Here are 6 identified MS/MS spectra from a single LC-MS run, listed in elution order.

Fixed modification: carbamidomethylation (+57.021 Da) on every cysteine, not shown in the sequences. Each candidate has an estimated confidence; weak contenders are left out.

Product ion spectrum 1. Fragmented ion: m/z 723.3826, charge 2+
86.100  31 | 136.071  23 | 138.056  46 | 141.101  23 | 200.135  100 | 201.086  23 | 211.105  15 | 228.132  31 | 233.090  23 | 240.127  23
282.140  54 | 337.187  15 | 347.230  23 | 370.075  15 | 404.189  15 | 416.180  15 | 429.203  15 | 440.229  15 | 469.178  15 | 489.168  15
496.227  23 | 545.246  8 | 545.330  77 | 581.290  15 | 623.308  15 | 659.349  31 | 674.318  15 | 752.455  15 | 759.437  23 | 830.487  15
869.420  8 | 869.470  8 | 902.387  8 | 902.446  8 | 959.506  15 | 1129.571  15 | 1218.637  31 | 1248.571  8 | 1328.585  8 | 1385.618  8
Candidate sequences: {"NIASTEAVDPTTVK": "fairly high"}
Elemental formula: C61H104N16O24
Fragment ions:
y3	347.230
y5	545.330
y7	759.437
y8	830.487
y9	959.506
y12	1218.637
b2	228.132
y11-H2O	1129.571
b2-NH3	211.105
b3-NH3	282.140
a2	200.135
internal EA	201.086

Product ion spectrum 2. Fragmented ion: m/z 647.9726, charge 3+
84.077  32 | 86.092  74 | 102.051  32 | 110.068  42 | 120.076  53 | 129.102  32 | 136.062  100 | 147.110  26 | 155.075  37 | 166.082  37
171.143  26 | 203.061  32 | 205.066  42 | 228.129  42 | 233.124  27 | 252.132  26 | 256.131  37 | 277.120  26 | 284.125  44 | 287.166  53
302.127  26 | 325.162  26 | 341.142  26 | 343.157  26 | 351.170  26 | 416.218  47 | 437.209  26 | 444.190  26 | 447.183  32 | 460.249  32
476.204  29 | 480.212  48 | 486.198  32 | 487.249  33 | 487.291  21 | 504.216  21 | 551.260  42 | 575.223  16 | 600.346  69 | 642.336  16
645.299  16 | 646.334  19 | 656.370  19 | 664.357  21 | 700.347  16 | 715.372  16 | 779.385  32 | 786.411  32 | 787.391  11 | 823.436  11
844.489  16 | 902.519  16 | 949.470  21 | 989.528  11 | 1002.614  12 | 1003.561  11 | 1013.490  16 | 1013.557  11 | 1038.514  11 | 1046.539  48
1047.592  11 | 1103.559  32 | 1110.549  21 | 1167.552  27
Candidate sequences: {"DSVGAVVM(ox)GPYADLAEGM(ox)K": "high"}
Elemental formula: C82H132N20O30S2
Fragment ions:
y1	147.110
y3	351.170
y4	480.212
y5	551.260
y6	664.357
y7	779.385
y9	1013.490
y10	1110.549
y11	1167.552
b2	203.061
b3	302.127
y1-H2O	129.102
y2-NH3	277.120
y4-CH4SO	416.218
y6-CH4SO	600.346
y6-H2O	646.334
y7-CH4SO	715.372
y8-CH4SO	786.411
y9-CH4SO	949.470
y10-CH4SO	1046.539
y11-CH4SO	1103.559
b3-H2O	284.125
b4-H2O	341.142

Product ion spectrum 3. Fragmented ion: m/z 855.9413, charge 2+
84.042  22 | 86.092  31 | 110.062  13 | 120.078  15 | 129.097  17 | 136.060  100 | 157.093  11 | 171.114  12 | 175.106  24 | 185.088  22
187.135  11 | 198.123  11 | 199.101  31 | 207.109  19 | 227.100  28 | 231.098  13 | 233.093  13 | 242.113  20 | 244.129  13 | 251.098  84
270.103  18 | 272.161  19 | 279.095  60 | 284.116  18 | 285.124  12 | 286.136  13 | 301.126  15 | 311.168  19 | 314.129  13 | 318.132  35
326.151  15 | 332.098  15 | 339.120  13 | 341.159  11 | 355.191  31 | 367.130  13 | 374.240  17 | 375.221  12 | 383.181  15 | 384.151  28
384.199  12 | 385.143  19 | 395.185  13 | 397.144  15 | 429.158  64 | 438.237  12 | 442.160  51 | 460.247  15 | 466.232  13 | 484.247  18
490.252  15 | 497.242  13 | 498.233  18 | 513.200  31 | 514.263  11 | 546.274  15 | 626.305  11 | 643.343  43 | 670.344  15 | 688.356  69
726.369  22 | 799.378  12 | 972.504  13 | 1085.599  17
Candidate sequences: {"DYYAILGVQPTDDLK": "high"}
Elemental formula: C78H119N17O26
Fragment ions:
y3	375.221
y4	490.252
y6	688.356
y9	972.504
y10	1085.599
b2	279.095
b3	442.160
b4	513.200
y6-H2O	670.344
y7-NH3	799.378
a2	251.098
internal PTDD	429.158
immonium Q-NH3	84.042

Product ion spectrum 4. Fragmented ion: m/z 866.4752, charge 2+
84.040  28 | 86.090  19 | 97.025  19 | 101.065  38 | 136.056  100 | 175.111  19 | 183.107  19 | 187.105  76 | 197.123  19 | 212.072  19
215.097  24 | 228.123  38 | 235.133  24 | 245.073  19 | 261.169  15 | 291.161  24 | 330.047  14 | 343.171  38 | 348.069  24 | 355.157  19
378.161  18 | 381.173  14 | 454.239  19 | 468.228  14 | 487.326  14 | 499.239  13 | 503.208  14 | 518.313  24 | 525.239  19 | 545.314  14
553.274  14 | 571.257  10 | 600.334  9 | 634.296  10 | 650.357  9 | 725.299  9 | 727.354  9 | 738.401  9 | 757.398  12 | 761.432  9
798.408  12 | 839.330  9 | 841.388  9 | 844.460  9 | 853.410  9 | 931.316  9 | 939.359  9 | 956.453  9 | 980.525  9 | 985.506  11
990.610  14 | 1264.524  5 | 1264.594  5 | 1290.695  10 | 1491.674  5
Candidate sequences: {"DVQVGQDVYLQLLNK": "high"}
Elemental formula: C77H126N20O25
Fragment ions:
y4	487.326
y8	990.610
y11	1290.695
b2	215.097
b3	343.171
b5	499.239
b8	841.388
b7-NH3	725.299
a2	187.105
internal DVY	378.161

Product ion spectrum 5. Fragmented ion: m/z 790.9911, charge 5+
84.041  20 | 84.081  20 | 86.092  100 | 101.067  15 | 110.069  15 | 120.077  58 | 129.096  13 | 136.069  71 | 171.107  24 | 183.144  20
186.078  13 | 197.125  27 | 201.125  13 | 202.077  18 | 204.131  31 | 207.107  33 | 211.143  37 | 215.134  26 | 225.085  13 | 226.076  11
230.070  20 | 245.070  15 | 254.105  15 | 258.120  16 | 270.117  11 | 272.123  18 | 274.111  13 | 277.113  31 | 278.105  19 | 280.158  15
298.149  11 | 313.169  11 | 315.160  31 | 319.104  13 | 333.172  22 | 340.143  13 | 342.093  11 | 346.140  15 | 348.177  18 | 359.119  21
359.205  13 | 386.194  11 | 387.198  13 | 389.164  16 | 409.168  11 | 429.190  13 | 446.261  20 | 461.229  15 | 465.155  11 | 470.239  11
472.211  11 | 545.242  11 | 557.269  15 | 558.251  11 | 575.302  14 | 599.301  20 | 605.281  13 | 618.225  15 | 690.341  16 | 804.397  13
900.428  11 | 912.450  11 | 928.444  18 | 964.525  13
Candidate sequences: {"IGSFEAALLAYVDRDHAPLMQEINQSGGYNDEIEGK": "fairly high"}
Elemental formula: C172H264N46O59S
Fragment ions:
y2	204.131
y3	333.172
y4	446.261
y5	575.302
y6	690.341
y7	804.397
b2	171.107
b6	605.281
b25+++	928.444
y3-H2O	315.160
y5-H2O	557.269
y5-NH3	558.251
b4-H2O	387.198
immonium E-H2O	84.041
immonium K-NH3	84.081
immonium L/I	86.092
immonium Q	101.067
immonium H	110.069
immonium F	120.077

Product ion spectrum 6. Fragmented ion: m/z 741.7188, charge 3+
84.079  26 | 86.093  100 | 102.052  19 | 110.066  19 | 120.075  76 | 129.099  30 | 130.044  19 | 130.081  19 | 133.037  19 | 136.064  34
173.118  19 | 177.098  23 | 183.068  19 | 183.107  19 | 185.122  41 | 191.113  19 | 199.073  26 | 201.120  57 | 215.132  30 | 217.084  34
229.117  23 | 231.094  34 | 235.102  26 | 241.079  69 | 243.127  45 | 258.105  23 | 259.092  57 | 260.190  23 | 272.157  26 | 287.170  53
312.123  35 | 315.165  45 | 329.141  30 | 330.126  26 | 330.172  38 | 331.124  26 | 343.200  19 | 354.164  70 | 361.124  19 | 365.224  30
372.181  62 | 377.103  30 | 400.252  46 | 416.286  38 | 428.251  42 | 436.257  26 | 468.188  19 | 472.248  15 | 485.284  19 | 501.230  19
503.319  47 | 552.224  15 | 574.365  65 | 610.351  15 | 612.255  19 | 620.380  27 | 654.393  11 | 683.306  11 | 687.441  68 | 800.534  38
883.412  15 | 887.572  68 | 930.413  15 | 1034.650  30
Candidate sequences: {"KELEEACSELFSLIASGVIK": "fairly high"}
Elemental formula: C98H163N23O33S
Fragment ions:
y2	260.190
y4	416.286
y5	503.319
y6	574.365
y7	687.441
y8	800.534
y9	887.572
y10	1034.650
b5++	315.165
y1-NH3	130.081
b6-NH3	683.306
b8-NH3	930.413
internal SEL	330.172
internal EAC	361.124
internal ELE	372.181
internal ELEE	501.230
immonium K-NH3	84.079

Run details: The protease here was trypsin.